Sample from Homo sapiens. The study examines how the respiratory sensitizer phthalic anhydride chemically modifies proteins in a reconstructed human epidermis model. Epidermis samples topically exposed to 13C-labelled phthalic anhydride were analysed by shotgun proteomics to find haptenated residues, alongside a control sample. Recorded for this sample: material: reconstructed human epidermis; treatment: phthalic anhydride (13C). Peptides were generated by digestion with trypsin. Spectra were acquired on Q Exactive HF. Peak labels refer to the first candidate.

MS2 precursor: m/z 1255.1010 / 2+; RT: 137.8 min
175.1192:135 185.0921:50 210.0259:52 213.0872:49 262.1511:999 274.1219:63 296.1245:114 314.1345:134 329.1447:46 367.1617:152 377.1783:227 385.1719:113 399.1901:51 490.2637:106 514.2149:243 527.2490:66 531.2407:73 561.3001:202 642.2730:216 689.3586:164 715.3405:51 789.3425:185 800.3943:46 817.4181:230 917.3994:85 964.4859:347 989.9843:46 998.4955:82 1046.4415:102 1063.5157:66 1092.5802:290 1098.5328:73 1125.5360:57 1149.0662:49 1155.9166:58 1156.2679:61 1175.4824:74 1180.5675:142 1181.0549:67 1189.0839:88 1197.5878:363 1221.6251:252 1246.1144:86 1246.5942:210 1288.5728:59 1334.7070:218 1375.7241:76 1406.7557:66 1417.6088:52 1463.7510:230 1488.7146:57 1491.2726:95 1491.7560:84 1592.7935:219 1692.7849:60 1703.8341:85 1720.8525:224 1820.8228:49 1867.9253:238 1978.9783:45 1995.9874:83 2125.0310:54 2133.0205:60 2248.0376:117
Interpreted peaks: 175.12 is y1; 262.15 is y2; 377.18 is y3; 490.26 is y4; 561.30 is y5; 689.36 is y6; 817.42 is y7; 964.49 is y8; 1092.58 is y9; 1221.63 is y10; 1334.71 is y11; 1463.75 is y12; 1592.79 is y13; 1720.85 is y14; 1867.93 is y15; 1995.99 is y16; 998.50 is y16^2; 2125.03 is y17; 1098.53 is y18^2; 1149.07 is y19^2; 1197.59 is y20^2; 213.09 is b2; 314.13 is b3; 385.17 is b4; 514.21 is b5; 642.27 is b6; 789.34 is b7; 917.40 is b8; 1046.44 is b9; 1175.48 is b10; 1288.57 is b11; 1417.61 is b12; 1692.78 is b14; 1820.82 is b15; 2133.02 is b18; 2248.04 is b19; 800.39 is y7-NH3; 1703.83 is y14-NH3; 989.98 is y16-NH3^2; 296.12 is b3-H2O; 367.16 is b4-H2O; 185.09 is a2; 1246.59 is precursor-NH3^2; 329.14 is internal AEQ; 399.19 is internal PTAE; 527.25 is internal PTAEQ
Possible identities: {"DPTAEQFQEELEKFQQAIDSR": 0.99}
Error: +4.2 ppm
Explained intensity: 85%
Backbone bonds with an ion: 20 of 20
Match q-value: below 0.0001
From protein: Caspase-14 (CASP14, P31944)
Location: 55-75